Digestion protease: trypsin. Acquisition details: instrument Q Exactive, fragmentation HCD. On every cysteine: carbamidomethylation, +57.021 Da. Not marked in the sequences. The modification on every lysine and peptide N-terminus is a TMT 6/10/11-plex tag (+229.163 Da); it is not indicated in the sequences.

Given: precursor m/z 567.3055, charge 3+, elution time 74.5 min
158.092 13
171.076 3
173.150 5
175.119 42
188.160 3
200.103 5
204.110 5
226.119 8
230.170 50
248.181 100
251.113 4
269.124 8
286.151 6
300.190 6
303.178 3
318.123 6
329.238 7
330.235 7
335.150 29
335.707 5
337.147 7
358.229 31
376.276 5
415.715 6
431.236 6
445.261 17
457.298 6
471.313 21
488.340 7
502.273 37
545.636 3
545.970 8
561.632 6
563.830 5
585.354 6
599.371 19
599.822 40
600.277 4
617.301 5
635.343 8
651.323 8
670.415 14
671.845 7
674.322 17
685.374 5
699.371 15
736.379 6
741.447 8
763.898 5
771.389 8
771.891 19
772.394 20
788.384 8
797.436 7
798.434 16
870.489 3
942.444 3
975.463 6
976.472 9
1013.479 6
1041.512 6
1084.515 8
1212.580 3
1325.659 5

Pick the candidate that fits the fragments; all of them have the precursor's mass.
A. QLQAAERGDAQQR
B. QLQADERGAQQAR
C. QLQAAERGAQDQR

Option A.

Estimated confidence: 99%
Fragment ions: y1 175.119, y2 303.178, y3 431.236, y4 502.273, y5 617.301, y6 674.322, y7++ 415.715, y12++ 671.845, b1 358.229, b2 471.313, b3 599.371, b4 670.415, b5 741.447, b6 870.489, b9++ 599.822, b10++ 635.343, b11++ 699.371, y1-NH3 158.092, y2-NH3 286.151, y5-NH3 600.277, y8-NH3 942.444, y9-NH3 1013.479, y10-NH3 1084.515, y11-NH3 1212.580, y12-NH3 1325.659, a1 330.235, p-NH3+++ 561.632, int. QA 200.103, cleaved tag 230.170